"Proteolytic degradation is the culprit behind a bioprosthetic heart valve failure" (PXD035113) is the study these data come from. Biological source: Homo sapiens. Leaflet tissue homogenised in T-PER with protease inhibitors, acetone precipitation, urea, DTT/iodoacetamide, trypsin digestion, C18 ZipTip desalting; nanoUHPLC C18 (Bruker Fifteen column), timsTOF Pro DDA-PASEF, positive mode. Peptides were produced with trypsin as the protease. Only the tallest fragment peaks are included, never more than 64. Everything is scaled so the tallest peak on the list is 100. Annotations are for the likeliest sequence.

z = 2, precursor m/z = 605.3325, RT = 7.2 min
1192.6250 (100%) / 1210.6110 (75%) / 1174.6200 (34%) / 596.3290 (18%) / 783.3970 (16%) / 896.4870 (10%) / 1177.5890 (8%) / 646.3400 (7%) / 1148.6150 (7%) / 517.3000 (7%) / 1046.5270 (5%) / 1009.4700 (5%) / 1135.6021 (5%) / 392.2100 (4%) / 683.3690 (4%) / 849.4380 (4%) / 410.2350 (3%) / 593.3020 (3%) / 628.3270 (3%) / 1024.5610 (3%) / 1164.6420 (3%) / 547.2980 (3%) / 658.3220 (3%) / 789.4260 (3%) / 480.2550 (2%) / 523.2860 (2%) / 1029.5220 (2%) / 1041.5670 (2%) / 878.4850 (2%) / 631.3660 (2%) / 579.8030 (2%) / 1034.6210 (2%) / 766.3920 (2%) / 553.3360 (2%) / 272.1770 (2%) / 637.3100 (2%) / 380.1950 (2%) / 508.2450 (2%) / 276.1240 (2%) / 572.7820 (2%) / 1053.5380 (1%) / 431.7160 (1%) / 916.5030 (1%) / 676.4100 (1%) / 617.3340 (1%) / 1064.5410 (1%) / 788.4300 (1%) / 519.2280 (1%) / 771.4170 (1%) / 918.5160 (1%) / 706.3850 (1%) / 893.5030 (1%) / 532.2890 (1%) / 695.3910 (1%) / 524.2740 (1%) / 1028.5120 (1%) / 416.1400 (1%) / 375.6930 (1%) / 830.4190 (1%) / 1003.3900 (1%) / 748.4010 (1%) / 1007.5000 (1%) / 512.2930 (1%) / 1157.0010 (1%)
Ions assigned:
* 380.1950 = internal LHE
* 392.2100 = y6^2+
* 410.2350 = b3-NH3
* 517.3000 = y4
* 532.2890 = b8^2+
* 547.2980 = b4-NH3
* 596.3290 = precursor-H2O^2+
* 628.3270 = y5-H2O
* 646.3400 = y5
* 783.3970 = y6
* 788.4300 = b6-H2O
* 789.4260 = b6-NH3
* 878.4850 = y7-H2O
* 896.4870 = y7
* 916.5030 = b7-H2O
* 1046.5270 = b8-NH3
Hits:
1. QK(cam)LHELQEK: 0.70
2. (cam)-QKLHELQEK: 0.15
Localization is not certain.
Taxon: Homo sapiens; Observed mass: 1208.650 Da